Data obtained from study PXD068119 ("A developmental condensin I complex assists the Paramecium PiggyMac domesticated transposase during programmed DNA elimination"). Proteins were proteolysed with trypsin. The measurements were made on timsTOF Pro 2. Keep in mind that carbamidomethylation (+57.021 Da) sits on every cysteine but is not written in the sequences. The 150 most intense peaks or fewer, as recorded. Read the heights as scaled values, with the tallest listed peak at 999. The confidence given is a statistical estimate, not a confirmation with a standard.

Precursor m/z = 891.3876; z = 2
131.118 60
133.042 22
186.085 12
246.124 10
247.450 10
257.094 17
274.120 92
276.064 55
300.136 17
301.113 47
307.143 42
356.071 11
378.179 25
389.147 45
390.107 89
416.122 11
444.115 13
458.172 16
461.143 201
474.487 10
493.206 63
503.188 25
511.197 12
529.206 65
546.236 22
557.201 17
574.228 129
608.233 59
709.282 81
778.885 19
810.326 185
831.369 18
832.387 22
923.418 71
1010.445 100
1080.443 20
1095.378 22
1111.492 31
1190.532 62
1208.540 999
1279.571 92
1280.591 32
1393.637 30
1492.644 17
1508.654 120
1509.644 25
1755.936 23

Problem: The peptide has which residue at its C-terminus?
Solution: Lysine (K).

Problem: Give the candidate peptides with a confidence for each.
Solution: ICDNAPTSLTTDDACK
Confidence in the match: 99%
Alternatives: none in contention

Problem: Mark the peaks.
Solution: {"1208.540": "y11", "461.143": "int CDNA", "810.326": "y7", "574.228": "b5", "1508.654": "y14", "1010.445": "y9", "274.120": "b2", "1279.571": "y12", "390.107": "int CDN", "709.282": "y6", "923.418": "y8", "493.206": "y4", "1190.532": "y11-18", "608.233": "y5", "276.064": "int CD", "301.113": "int DNA", "389.147": "b3", "307.143": "y2", "1111.492": "y10", "1393.637": "y13", "503.188": "b4", "378.179": "y3", "133.042": "C(cam) immonium", "546.236": "a5", "557.201": "b5-17", "186.085": "int NA", "246.124": "a2"}